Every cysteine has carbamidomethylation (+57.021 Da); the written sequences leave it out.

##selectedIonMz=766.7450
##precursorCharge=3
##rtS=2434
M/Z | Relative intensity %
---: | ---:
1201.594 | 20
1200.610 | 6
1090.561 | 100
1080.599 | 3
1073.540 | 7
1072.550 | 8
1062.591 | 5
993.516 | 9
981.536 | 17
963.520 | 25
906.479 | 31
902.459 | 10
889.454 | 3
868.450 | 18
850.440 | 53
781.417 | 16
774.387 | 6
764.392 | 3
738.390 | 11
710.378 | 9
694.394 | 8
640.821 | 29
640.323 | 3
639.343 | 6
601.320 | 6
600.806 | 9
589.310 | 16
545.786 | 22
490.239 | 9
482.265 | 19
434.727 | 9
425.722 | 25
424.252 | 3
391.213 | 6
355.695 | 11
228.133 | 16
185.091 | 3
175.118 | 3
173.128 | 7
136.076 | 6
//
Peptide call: TPVVQNAASIVQPSPAHVGQQGL (prob. 0.98)
Molecular formula: C100H164N30O32
Theoretical neutral mass: 2297.2128 Da
Bond coverage: 11 of 22
Peak identities: {"1090.561": "y(11)", "850.440": "b(9)-H2O", "906.479": "y(9)", "963.520": "b(10)-H2O", "545.786": "y(11) 2+", "1201.594": "y(12)-NH3", "868.450": "b(9)", "981.536": "b(10)", "228.133": "VQ internal", "589.310": "PSPAHV internal", "781.417": "b(8)", "738.390": "y(7)", "993.516": "y(10)", "490.239": "PSPAH internal", "600.806": "y(12)-H2O 2+", "710.378": "b(7)", "1072.550": "y(11)-H2O", "1073.540": "y(11)-NH3", "601.320": "y(6)", "1200.610": "y(12)-H2O", "639.343": "b(6)", "1062.591": "b(11)-H2O", "764.392": "b(8)-NH3", "889.454": "y(9)-NH3", "185.091": "PS internal", "424.252": "PVVQ internal", "1080.599": "b(11)"}

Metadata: Sample origin: Homo sapiens. For these spectra the fragmentation method was HCD.